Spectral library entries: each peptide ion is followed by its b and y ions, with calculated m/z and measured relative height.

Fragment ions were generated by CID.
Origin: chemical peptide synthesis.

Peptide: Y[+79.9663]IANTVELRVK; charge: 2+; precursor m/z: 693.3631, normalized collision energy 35
246.181 | 3 "y2+"
357.121 | 14 "b2+"
402.282 | 16 "y3+"
422.766 | 2 "y7++"
428.158 | 5 "b3+"
479.788 | 11 "y8++"
515.366 | 100 "y4+"
542.201 | 4 "b4+"
570.776 | 2 "b9++"
571.848 | 7 "y10++"
643.249 | 11 "b5+"
644.409 | 61 "y5+"
742.317 | 5 "b6+"
743.477 | 27 "y6+"
844.525 | 27 "y7+"
871.360 | 4 "b7+"
958.568 | 19 "y8+"
984.444 | 3 "b8+"
1029.605 | 12 "y9+"
1140.545 | 12 "b9+"
1239.613 | 13 "b10+"

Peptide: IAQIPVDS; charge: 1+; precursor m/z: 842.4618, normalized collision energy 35
313.187 | 17 "b3+"
417.198 | 100 "y4+"
426.271 | 26 "b4+"
523.324 | 2 "b5+"
530.282 | 11 "y5+"
622.392 | 12 "b6+"
658.341 | 7 "y6+"
737.419 | 20 "b7+"

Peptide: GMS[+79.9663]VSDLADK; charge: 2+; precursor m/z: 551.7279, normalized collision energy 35
189.069 | 8 "b2+"
262.140 | 6 "y2+"
333.177 | 8 "y3+"
356.068 | 10 "b3+"
374.198 | 2 "y7++"
446.261 | 7 "y4+"
455.136 | 4 "b4+"
457.697 | 69 "y8++"
523.217 | 26 "y9++"
542.168 | 100 "b5+"
561.288 | 10 "y5+"
648.320 | 67 "y6+"
657.195 | 4 "b6+"
747.388 | 15 "y7+"
770.279 | 2 "b7+"
841.316 | 3 "b8+"
914.387 | 25 "y8+"
956.343 | 5 "b9+"